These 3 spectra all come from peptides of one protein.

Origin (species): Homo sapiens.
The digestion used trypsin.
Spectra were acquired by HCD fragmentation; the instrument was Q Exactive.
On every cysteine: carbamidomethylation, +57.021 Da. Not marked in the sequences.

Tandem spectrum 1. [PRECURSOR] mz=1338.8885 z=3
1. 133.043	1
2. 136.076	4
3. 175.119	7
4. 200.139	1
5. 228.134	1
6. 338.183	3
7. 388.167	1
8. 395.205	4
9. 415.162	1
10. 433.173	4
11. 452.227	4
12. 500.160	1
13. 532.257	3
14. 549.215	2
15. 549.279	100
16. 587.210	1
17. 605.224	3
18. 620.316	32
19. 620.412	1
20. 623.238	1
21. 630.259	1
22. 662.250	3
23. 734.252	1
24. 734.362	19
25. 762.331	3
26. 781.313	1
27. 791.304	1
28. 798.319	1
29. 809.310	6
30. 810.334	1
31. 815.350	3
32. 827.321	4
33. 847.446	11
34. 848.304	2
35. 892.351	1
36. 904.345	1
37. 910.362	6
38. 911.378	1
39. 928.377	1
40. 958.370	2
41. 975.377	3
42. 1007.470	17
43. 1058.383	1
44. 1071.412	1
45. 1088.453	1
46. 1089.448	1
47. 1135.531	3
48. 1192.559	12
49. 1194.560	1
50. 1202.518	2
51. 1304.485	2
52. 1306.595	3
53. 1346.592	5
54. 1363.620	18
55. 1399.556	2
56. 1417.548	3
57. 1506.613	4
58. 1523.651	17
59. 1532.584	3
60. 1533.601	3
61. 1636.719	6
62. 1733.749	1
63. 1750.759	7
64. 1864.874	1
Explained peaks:
  175.119 y1 +R
  338.183 y2 +Y
  395.205 y3 +G
  452.227 y4 +G
  549.279 y5 +P
  620.316 y6 +A
  734.362 y7 +N
  847.446 y8 +L
  1007.470 y9 +C
  1135.531 y10 +Q
  1192.559 y11 +G
  1306.595 y12 +N
  1363.620 y13 +G
  1523.651 y14 +C
  762.331 y14++
  1636.719 y15 +L
  1750.759 y16 +N
  623.238 b6
  827.321 b8 +GF
  928.377 b9 +T
  1304.485 b12 +CTD
  1417.548 b13 +L
  1532.584 b14 +D
  532.257 y5-NH3
  1346.592 y13-NH3
  1506.613 y14-NH3
  1733.749 y16-NH3
  433.173 b4-H2O
  605.224 b6-H2O
  662.250 b7-H2O
  809.310 b8-H2O
  910.362 b9-H2O
  1399.556 b13-H2O
  200.139 int. NL-CO
  228.134 int. NL
  388.167 int. NLC
  133.043 immonium C(cam)
  136.076 immonium Y
Potential peptides: {"EGYTGDGFTCTDLDECSENLNLCGNGQCLNAPGGYR": "very high"}

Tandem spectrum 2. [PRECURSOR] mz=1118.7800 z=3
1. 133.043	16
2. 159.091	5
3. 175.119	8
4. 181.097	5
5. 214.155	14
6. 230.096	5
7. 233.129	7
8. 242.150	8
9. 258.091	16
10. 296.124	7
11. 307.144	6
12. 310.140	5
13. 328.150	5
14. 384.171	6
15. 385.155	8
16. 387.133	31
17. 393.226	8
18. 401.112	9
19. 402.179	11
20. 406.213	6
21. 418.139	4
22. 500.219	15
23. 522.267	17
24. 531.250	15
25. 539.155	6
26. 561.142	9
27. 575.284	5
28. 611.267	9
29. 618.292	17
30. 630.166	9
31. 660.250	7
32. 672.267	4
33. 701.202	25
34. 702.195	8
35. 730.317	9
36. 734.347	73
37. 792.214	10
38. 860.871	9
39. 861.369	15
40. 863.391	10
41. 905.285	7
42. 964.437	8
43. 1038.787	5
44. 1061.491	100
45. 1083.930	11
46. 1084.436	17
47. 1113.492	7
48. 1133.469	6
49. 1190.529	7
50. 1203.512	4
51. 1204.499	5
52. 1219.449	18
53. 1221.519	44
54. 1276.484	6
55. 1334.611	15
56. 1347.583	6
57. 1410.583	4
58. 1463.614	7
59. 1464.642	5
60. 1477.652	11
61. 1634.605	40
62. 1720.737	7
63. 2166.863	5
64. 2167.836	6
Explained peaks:
  175.119 y1 +R
  393.226 y3 +AF
  522.267 y4 +E
  734.347 y6 +PD
  863.391 y7 +E
  964.437 y8 +T
  1061.491 y9 +P
  531.250 y9++
  1221.519 y10 +C
  611.267 y10++
  1334.611 y11 +L
  1720.737 y14 +PCE
  860.871 y14++
  401.112 b3 +(pyro)-QEC
  561.142 b4 +C
  792.214 b6 +CA
  1219.449 b10
  1276.484 b11 +G
  1634.605 b14 +WGD
  1203.512 y10-H2O
  1204.499 y10-NH3
  230.096 int. PC-CO
  258.091 int. PC
  310.140 int. PTE-H2O
  328.150 int. PTE
  387.133 int. PCE
  500.219 int. PCEL
  660.250 int. PCELC
  133.043 immonium C(cam)
  159.091 immonium W
  861.369 y14++ isotope
Potential peptides: {"(pyro)-QECCCALKGEGWGDPCELCPTEPDEAFR": "very high"}
Apparently also in the isolation window: QICPYGSGIIVGPDDSAVDMDECKEPDVCK/3 at m/z 1118.83, with b2 242.150, y2 307.144, b3 402.179, y3 406.213, y5 618.292, y19 2166.863

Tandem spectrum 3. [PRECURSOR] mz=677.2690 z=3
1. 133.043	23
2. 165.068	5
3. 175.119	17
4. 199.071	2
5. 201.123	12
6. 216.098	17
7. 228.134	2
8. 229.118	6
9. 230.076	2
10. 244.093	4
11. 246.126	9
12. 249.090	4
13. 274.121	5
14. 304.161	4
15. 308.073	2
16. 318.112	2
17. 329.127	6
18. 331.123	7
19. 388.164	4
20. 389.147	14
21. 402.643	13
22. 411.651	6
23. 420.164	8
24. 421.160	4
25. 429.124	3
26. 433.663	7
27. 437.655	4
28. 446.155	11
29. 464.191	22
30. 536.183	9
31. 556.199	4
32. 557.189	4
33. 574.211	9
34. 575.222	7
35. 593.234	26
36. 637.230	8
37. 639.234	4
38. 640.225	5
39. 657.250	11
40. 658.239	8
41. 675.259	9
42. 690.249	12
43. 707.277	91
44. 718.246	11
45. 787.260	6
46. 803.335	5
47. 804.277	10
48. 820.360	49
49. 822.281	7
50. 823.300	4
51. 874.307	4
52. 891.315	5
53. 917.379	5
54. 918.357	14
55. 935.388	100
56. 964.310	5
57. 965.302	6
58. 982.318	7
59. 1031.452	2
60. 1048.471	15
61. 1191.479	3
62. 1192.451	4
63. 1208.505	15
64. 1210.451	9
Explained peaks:
  175.119 y1 +R
  304.161 y2 +E
  464.191 y3 +C
  593.234 y4 +E
  707.277 y5 +N
  820.360 y6 +I
  935.388 y7 +D
  1048.471 y8 +L
  1208.505 y9 +C
  216.098 b2 +TN
  331.123 b3 +D
  446.155 b4 +D
  574.211 b5 +Q
  675.259 b6 +T
  982.318 b8 +M(ox)C
  575.222 y4-H2O
  690.249 y5-NH3
  803.335 y6-NH3
  917.379 y7-H2O
  918.357 y7-NH3
  1031.452 y8-NH3
  1191.479 y9-NH3
  199.071 b2-NH3
  429.124 b4-NH3
  556.199 b5-H2O
  657.250 b6-H2O
  804.277 b7-H2O
  964.310 b8-H2O
  965.302 b8-NH3
  201.123 int. LD-CO
  228.134 int. IN
  229.118 int. LD
  230.076 int. ND
  244.093 int. DQ
  246.126 int. CL-CO
  249.090 int. TM(ox)
  274.121 int. CL
  308.073 int. M(ox)C
  389.147 int. CLD
  421.160 int. M(ox)CL
  536.183 int. M(ox)CLD
  133.043 immonium C(cam)
Potential peptides: {"TNDDQTM(ox)CLDINECER": "very high"}

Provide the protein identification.
Fibrillin-1 (FBN1, P35555).